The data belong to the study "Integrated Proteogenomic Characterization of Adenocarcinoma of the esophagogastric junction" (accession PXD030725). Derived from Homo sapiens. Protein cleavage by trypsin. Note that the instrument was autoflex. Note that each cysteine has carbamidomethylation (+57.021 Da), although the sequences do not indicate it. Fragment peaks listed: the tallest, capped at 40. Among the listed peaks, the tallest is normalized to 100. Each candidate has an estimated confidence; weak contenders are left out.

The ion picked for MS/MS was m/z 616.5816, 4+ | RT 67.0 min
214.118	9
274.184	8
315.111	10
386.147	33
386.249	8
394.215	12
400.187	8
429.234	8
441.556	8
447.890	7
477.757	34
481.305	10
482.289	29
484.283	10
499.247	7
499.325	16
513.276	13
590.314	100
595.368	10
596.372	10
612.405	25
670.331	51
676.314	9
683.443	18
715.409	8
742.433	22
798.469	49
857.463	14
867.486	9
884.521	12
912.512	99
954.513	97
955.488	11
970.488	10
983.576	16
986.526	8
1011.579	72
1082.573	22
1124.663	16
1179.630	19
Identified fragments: 274.184 = y2 +VR | 595.368 = y5 +LAH | 742.433 = y6 +F | 857.463 = y7 +D | 429.234 = y7++ | 954.513 = y8 +P | 477.757 = y8++ | 513.276 = y9++ +A | 1082.573 = y10 +G | 1179.630 = y11 +P | 590.314 = y11++ | 670.331 = y12++ +C | 499.325 = b5 | 612.405 = b6 +L | 683.443 = b7 +A | 798.469 = b8 +D | 912.512 = b9 +N | 1011.579 = b10 +V | 1124.663 = b11 +I | 394.215 = y3-NH3 | 884.521 = a9 | 214.118 = internal NV | 315.111 = internal CPG | 386.147 = internal CPGA
ID: KGTVLLADNVICPGAPDFLAHVR
Confidence: 99%
Molecular formula: C110H179N31O31S; Error: -5.3 ppm; Share of listed intensity explained: 82%; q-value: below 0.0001; Protein: Catechol O-methyltransferase (COMT, P21964); Protein positions: 212-234; Species: Homo sapiens; Observed mass: 2462.297 Da; Residues the ladder does not order: K1-L5, L19-H21, V22-R23